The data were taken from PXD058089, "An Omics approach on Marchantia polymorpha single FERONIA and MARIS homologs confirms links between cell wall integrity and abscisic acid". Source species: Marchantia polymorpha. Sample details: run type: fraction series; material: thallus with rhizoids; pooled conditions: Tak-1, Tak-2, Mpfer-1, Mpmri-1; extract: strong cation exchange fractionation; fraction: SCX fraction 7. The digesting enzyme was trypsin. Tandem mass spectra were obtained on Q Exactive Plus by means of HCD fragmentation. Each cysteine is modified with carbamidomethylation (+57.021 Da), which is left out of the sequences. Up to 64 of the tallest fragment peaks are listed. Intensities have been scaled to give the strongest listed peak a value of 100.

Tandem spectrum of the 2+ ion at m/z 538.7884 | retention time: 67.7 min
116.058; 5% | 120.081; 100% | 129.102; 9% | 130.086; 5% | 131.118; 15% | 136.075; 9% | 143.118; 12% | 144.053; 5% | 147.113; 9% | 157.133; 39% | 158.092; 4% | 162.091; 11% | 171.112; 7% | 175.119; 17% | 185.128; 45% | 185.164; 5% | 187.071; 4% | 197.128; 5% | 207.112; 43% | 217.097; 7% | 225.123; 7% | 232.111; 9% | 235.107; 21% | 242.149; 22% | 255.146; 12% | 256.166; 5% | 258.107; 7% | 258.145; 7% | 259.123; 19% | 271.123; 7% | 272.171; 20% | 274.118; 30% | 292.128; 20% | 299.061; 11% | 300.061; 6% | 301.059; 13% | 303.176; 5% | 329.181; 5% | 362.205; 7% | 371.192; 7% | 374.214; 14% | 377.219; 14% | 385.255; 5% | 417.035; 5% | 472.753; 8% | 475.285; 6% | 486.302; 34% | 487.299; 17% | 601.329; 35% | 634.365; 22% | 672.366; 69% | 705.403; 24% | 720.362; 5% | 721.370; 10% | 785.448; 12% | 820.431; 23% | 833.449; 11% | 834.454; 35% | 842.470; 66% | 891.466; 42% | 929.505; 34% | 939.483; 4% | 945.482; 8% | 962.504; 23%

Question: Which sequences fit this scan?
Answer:
#1 FSGLADTIPR: secure, 99%

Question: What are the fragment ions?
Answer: 120.08 -> Imm-F, 143.12 -> int(GL-CO), 157.13 -> int(LA-CO), 158.09 -> y1-NH3, 171.11 -> int(GL), 175.12 -> y1, 185.13 -> int(LA), 187.07 -> int(AD), 207.11 -> a2, 217.10 -> b2-H2O, 235.11 -> b2, 242.15 -> int(GLA), 255.15 -> y2-NH3, 258.15 -> int(SGL), 272.17 -> y2, 274.12 -> b3-H2O, 292.13 -> b3, 329.18 -> int(SGLA), 385.26 -> y3, 486.30 -> y4, 601.33 -> y5, 672.37 -> y6, 785.45 -> y7, 842.47 -> y8, 929.51 -> y9